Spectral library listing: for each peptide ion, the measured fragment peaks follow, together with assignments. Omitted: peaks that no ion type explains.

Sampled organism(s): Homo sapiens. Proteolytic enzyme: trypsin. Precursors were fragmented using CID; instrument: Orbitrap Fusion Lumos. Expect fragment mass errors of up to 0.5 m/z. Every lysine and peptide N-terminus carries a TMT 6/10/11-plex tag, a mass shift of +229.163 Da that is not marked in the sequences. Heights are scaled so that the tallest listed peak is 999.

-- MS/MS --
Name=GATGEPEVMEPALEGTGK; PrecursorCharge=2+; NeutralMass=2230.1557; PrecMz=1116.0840
n|质荷比|相对强度|归属
1|1001.49|999|y8
2|1586.73|841|y13
3|1230.55|615|b10
4|645.27|471|b5
5|591.29|279|y4
6|1261.57|252|y10
7|1640.81|185|b14
8|970.30|182|b8
9|1002.53|179|y8 M+1
10|1130.51|173|y9
11|871.45|155|b7
12|833.44|137|y6
13|617.32|126|a5
14|1697.63|113|b15
15|1587.69|113|y13 M+1
16|1231.44|91|b10 M+1
17|376.32|90|y1
18|942.51|82|a8
19|1101.59|82|b9
20|516.15|77|b4
21|720.45|76|y5
22|415.32|71|y2-H2O
23|1262.54|69|y10 M+1
24|1511.69|67|b13
Confidence: firm, 99%

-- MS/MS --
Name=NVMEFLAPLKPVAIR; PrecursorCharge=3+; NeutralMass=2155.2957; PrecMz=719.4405
n|质荷比|相对强度|归属
1|1122.79|999|y8
2|850.34|940|b5 or b11²⁺
3|555.37|870|y5
4|1034.55|739|b7
5|857.48|730|y13²⁺
6|561.79|697|y8²⁺
7|1123.67|534|y8 M+1
8|963.48|495|b6
9|443.27|332|b2
10|964.67|186|b6 M+1
11|456.94|184|y6²⁺
Confidence: firm, 99%

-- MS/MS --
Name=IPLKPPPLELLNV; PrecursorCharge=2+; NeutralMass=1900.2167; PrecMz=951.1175
n|质荷比|相对强度|归属
1|991.53|999|y9
2|910.56|980|b4
3|1558.85|749|y12
4|892.74|392|b12²⁺ or b4-H2O
5|343.18|384|b1
6|778.97|362|b10²⁺
7|835.49|299|b11²⁺
8|1559.87|289|y12 M+1
9|992.49|212|y9 M+1
10|942.23|189|prec-H2O²⁺
11|722.62|183|b9²⁺ or y11-H2O²⁺
12|911.58|176|b4 M+1
13|315.18|76|a1
14|882.70|73|a4
15|1541.80|50|y12-NH3
16|1348.74|35|y10
17|1349.69|32|y10 M+1
18|345.23|30|y3
19|1007.61|28|b5
20|1669.98|27|b11
21|974.46|25|y9-NH3
Confidence: firm, 99%

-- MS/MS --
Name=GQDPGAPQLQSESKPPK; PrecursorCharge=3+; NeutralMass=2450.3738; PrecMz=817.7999
n|质荷比|相对强度|归属
1|530.23|999|b3
2|961.76|825|y14²⁺
3|570.31|473|y3
4|941.73|349|b14²⁺
5|531.22|280|b3 M+1
6|376.20|266|y1
7|755.27|200|b6
8|571.31|162|y3 M+1
9|927.61|122|y4
10|756.30|85|b6 M+1
11|932.64|81|b14-H2O²⁺
12|473.22|76|y2
13|848.88|72|y11²⁺
14|415.25|72|b2
15|507.80|59|y5²⁺
16|377.19|58|y1 M+1
17|1014.57|50|y5
18|928.54|45|y4 M+1
19|1230.62|41|y7
20|980.42|40|b8
21|1231.65|39|y7 M+1
22|736.63|36|y9²⁺
23|884.58|36|y12²⁺
24|1015.60|35|y5 M+1
25|552.26|34|y3-H2O
26|387.21|27|a2
27|287.20|27|b1
28|684.29|25|b5
29|1437.54|22|b12
30|981.45|20|b8 M+1
Confidence: firm, 99%

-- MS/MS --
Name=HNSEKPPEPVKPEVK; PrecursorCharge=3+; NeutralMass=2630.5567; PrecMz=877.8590
n|质荷比|相对强度|归属
1|701.33|999|y4
2|1377.54|479|b8
3|627.85|446|y7²⁺
4|1254.71|370|y7
5|1378.64|334|b8 M+1
6|789.39|279|y10²⁺
7|689.52|271|b8²⁺
8|1255.70|260|y7 M+1
9|1054.48|225|b5
10|697.19|214|b4
11|702.23|164|y4 M+1
12|529.96|155|y5²⁺
13|968.25|140|y11²⁺
14|966.17|133|b11²⁺
15|475.28|131|y2
16|528.14|122|b5²⁺
17|376.14|118|y1
18|576.23|68|b6²⁺
Confidence: firm, 99%

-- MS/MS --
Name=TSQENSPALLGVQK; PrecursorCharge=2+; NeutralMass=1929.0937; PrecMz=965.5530
n|质荷比|相对强度|归属
1|1054.62|999|y8
2|876.35|952|b6
3|660.36|863|y4
4|1270.59|715|b10
5|504.30|554|y2
6|773.44|543|y5
7|1157.51|524|b9
8|789.34|441|b5
9|675.30|407|b4
10|376.29|403|y1
11|1426.66|392|b12
12|1141.62|385|y9
13|1044.40|337|b8
14|886.58|319|y6
15|1554.63|312|b13
16|1255.66|266|y10
17|848.34|226|a6
18|661.19|214|y4 M+1
19|1599.76|170|y13
20|1327.63|153|b11
21|1055.60|148|y8 M+1
22|1271.64|145|b10 M+1
23|546.34|125|b3
24|956.56|121|prec-H2O²⁺
25|603.36|121|y3
26|647.22|104|a4
27|487.31|101|y2-NH3
28|676.19|99|b4 M+1
29|1158.48|97|b9 M+1
30|1555.67|92|b13 M+1
31|1427.71|85|b12 M+1
32|790.37|85|b5 M+1
33|418.31|82|b2
34|331.02|76|b1
35|1142.56|76|y9 M+1
36|1256.64|75|y10 M+1
37|774.40|67|y5 M+1
38|1027.32|61|b8-NH3
39|1512.72|60|y12
40|1016.39|57|a8
41|1045.42|56|b8 M+1
42|1409.59|55|b12-NH3
Confidence: firm, 99%